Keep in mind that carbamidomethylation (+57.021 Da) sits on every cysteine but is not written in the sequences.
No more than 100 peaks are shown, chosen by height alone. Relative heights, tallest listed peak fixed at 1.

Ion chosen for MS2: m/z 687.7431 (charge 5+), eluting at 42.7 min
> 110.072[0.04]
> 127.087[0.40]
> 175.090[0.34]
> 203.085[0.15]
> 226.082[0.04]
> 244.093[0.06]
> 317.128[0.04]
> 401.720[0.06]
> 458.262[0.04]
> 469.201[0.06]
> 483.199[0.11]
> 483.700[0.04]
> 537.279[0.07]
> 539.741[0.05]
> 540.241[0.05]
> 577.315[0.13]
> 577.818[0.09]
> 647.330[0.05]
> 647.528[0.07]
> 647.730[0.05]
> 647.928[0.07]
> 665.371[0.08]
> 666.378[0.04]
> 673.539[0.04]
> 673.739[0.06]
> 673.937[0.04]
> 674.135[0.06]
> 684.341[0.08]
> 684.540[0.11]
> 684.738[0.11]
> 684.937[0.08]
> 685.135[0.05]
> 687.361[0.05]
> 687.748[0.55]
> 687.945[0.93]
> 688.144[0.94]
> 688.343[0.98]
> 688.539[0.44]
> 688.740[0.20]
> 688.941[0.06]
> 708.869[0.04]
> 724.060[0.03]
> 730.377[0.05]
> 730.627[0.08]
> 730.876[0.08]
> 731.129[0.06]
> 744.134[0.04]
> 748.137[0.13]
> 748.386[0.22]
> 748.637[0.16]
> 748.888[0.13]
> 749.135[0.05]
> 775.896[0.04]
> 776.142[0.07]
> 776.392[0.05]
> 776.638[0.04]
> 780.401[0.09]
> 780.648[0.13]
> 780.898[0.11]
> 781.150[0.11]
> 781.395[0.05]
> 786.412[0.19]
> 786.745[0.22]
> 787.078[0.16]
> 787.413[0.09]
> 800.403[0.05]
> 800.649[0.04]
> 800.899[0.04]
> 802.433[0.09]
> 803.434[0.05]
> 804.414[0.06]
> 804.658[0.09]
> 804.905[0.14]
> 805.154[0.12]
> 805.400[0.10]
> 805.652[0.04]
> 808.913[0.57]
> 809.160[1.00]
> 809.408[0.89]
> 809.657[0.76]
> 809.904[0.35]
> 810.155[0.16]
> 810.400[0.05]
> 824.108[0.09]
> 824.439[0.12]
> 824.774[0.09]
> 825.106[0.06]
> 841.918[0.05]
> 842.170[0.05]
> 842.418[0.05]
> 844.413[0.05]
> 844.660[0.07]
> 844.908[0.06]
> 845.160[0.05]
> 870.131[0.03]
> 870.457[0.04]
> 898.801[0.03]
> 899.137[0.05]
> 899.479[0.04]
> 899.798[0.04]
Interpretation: AMNEASHSHLGMLVFREEIETHLHKQAYR
Reliability: high
Share of listed intensity explained: 46%; Bond coverage: 11 of 28; From protein: Chondroitin sulfate N-acetylgalactosaminyltransferase 2 (CSGALNACT2, Q8N6G5); Position in protein: 507-535; Taxon: Homo sapiens; Neutral mass: 3433.679 Da; Order not fixed by the main ion series: E4-H7, S8-H9, G11-E20, T21-H22, Q26-R29
Fragment matches: imm(H) (110.072) | a2 (175.090) | b2 (203.085) | b3 (317.128) | y6(2+) (401.720) | y7(2+) (458.262) | b9(2+) (483.199) | b9(2+) 13C (483.700) | y4 (537.279) | b10(2+) (539.741) | b10(2+) 13C (540.241) | y9(2+) (577.315) | y9(2+) 13C (577.818) | y27(5+) (647.330) | y27(5+) 13C (647.528) | y27(5+) 13C2 (647.730) | y27(5+) 13C3 (647.928) | y5 (665.371) | y5 13C (666.378) | y28(5+) (673.539) | y28(5+) 13C (673.739) | y28(5+) 13C2 (673.937) | y28(5+) 13C3 (674.135) | precursor-NH3(5+) (684.341) | precursor-NH3(5+) 13C (684.540) | precursor-NH3(5+) 13C2 (684.738) | precursor-NH3(5+) 13C3 (684.937) | precursor(5+) (687.748) | precursor(5+) 13C (687.945) | precursor(5+) 13C2 (688.144) | precursor(5+) 13C3 (688.343) | y19(3+) (786.412) | y19(3+) 13C (786.745) | y19(3+) 13C2 (787.078) | y19(3+) 13C3 (787.413) | y6 (802.433) | y6 13C (803.434) | y20(3+) (824.108) | y20(3+) 13C (824.439) | y20(3+) 13C2 (824.774) | y20(3+) 13C3 (825.106) | y22(3+) (898.801) | y22(3+) 13C (899.137) | y22(3+) 13C2 (899.479)

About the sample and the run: The sample originates from Homo sapiens. Digestion: trypsin. Fragmentation = HCD.